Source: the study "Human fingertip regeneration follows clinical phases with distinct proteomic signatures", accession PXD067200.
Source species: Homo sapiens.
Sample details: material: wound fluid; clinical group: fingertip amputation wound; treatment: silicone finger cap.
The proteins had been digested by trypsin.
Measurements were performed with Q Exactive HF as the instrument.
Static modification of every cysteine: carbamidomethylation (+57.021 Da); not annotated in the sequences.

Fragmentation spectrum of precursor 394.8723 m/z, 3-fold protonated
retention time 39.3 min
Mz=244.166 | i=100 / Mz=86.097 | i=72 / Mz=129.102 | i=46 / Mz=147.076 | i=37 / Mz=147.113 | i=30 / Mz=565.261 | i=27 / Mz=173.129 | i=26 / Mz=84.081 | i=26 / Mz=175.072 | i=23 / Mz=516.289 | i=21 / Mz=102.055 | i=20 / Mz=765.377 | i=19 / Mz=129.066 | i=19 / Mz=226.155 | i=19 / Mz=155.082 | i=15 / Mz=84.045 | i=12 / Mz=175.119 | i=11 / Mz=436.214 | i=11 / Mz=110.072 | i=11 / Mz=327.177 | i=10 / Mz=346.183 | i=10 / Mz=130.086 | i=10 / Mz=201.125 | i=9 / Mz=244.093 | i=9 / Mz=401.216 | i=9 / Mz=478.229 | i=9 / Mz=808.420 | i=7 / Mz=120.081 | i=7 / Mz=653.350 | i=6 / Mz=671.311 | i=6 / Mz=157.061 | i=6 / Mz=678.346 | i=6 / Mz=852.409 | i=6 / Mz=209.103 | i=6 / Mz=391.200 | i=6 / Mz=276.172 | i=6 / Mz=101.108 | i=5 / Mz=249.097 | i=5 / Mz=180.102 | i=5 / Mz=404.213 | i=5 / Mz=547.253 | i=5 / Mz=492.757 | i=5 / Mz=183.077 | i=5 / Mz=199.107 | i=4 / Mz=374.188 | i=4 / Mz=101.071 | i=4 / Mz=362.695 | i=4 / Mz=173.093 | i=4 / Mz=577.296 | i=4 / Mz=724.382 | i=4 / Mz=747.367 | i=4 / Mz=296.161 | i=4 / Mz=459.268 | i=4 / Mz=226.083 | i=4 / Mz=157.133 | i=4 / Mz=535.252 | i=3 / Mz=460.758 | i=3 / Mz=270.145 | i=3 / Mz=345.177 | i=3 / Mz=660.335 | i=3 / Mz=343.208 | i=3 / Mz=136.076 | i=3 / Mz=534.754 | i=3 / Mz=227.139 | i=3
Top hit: SSSISSFKDPK - very strong
Modifications: none
Bonds covered: 5 of 10
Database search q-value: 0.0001
Protein match: Plastin-2 (LCP1, P13796)
Taxon: Homo sapiens
Residues whose order the peaks leave open: S3-I4, S5-K8
Assigned peaks:
Mz=244.166 | i=100 | id=y2+ / Mz=86.097 | i=72 | id=imm L/I / Mz=129.102 | i=46 | id=y1-H2O+ / Mz=147.076 | i=37 | id=a2+ / Mz=147.113 | i=30 | id=y1+ / Mz=565.261 | i=27 | id=n/a / Mz=173.129 | i=26 | id=n/a / Mz=84.081 | i=26 | id=imm K-NH3 / Mz=175.072 | i=23 | id=b2+ / Mz=516.289 | i=21 | id=n/a / Mz=102.055 | i=20 | id=n/a / Mz=765.377 | i=19 | id=n/a / Mz=129.066 | i=19 | id=n/a / Mz=226.155 | i=19 | id=y2-H2O+ / Mz=155.082 | i=15 | id=n/a / Mz=84.045 | i=12 | id=n/a / Mz=175.119 | i=11 | id=n/a / Mz=436.214 | i=11 | id=n/a / Mz=110.072 | i=11 | id=n/a / Mz=327.177 | i=10 | id=n/a / Mz=346.183 | i=10 | id=n/a / Mz=130.086 | i=10 | id=y1-NH3+ / Mz=201.125 | i=9 | id=n/a / Mz=244.093 | i=9 | id=b3-H2O+ / Mz=401.216 | i=9 | id=n/a / Mz=478.229 | i=9 | id=internal SFKD / Mz=808.420 | i=7 | id=y7+ / Mz=120.081 | i=7 | id=imm F / Mz=653.350 | i=6 | id=n/a / Mz=671.311 | i=6 | id=n/a / Mz=157.061 | i=6 | id=b2-H2O+ / Mz=678.346 | i=6 | id=n/a / Mz=852.409 | i=6 | id=n/a / Mz=209.103 | i=6 | id=n/a / Mz=391.200 | i=6 | id=internal FKD / Mz=276.172 | i=6 | id=n/a / Mz=101.108 | i=5 | id=imm K / Mz=249.097 | i=5 | id=n/a / Mz=180.102 | i=5 | id=y3++ / Mz=404.213 | i=5 | id=n/a / Mz=547.253 | i=5 | id=n/a / Mz=492.757 | i=5 | id=n/a / Mz=183.077 | i=5 | id=n/a / Mz=199.107 | i=4 | id=n/a / Mz=374.188 | i=4 | id=n/a / Mz=101.071 | i=4 | id=n/a / Mz=362.695 | i=4 | id=n/a / Mz=173.093 | i=4 | id=n/a / Mz=577.296 | i=4 | id=n/a / Mz=724.382 | i=4 | id=n/a / Mz=747.367 | i=4 | id=n/a / Mz=296.161 | i=4 | id=n/a / Mz=459.268 | i=4 | id=n/a / Mz=226.083 | i=4 | id=n/a / Mz=157.133 | i=4 | id=n/a / Mz=535.252 | i=3 | id=n/a / Mz=460.758 | i=3 | id=n/a / Mz=270.145 | i=3 | id=n/a / Mz=345.177 | i=3 | id=n/a / Mz=660.335 | i=3 | id=n/a / Mz=343.208 | i=3 | id=n/a / Mz=136.076 | i=3 | id=n/a / Mz=534.754 | i=3 | id=n/a / Mz=227.139 | i=3 | id=y2-NH3+
Probably mixed in: EALM(+15.99)AHGLGNR [z=3] - y1+ 175.119, y3+ 346.183, y4+ 459.268, y5+ 516.289, y6+ 653.350, y7+ 724.382